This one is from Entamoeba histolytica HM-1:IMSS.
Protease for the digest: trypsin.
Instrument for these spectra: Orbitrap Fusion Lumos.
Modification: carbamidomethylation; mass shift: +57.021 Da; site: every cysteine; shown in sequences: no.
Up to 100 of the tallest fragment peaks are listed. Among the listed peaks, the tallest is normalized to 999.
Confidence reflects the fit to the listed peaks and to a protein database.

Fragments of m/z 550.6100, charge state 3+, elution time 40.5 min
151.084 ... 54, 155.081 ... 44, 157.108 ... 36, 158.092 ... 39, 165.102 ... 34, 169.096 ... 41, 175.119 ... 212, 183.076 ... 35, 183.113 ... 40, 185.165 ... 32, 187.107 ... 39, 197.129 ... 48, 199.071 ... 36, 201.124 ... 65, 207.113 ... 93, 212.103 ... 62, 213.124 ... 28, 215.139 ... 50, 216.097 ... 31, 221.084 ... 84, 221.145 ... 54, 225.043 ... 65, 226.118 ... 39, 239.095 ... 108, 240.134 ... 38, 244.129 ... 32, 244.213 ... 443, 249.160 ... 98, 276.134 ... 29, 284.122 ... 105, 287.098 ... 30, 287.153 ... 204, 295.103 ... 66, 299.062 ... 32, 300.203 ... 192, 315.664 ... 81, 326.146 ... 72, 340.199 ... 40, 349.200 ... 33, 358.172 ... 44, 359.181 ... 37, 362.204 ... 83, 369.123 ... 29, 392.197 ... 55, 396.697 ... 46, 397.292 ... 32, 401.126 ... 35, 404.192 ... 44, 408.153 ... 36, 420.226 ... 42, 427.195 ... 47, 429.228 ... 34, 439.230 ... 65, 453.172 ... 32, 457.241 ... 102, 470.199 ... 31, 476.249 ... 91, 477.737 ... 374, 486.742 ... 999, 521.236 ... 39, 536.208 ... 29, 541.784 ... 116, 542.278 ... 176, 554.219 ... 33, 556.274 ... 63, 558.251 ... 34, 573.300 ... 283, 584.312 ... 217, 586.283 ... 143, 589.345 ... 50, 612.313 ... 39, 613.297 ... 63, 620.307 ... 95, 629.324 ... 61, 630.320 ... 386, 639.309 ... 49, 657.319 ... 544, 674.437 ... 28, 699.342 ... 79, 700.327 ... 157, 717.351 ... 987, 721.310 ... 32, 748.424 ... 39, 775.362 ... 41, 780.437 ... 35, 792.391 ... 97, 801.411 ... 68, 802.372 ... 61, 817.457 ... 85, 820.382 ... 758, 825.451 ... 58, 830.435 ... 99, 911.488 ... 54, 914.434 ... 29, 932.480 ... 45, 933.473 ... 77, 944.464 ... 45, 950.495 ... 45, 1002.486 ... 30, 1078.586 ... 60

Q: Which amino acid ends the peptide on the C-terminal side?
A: K (lysine).

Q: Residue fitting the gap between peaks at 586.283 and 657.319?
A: For a gap of 71.036, the match is alanine (A), with residue mass 71.037.

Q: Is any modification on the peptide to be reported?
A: No reportable modification.

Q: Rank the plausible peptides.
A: GGDKVEAYISGPNNTK 99%

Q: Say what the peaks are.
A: 362.204 is y3; 476.249 is y4; 573.300 is y5; 287.153 is y5++; 630.320 is y6; 315.664 is y6++; 717.351 is y7; 359.181 is y7++; 830.435 is y8; 358.172 is b4; 457.241 is b5; 586.283 is b6; 657.319 is b7; 820.382 is b8; 933.473 is b9; 556.274 is y5-NH3; 612.313 is y6-H2O; 613.297 is y6-NH3; 699.342 is y7-H2O; 700.327 is y7-NH3; 439.230 is b5-H2O; 639.309 is b7-H2O; 802.372 is b8-H2O; 1002.486 is b10-H2O; 629.324 is a7; 792.391 is a8; 155.081 is internal GP; 183.113 is internal IS-H2O; 201.124 is internal IS; 212.103 is internal PN; 216.097 is internal NT; 244.129 is internal DK; 326.146 is internal PNN; 427.195 is internal PNNT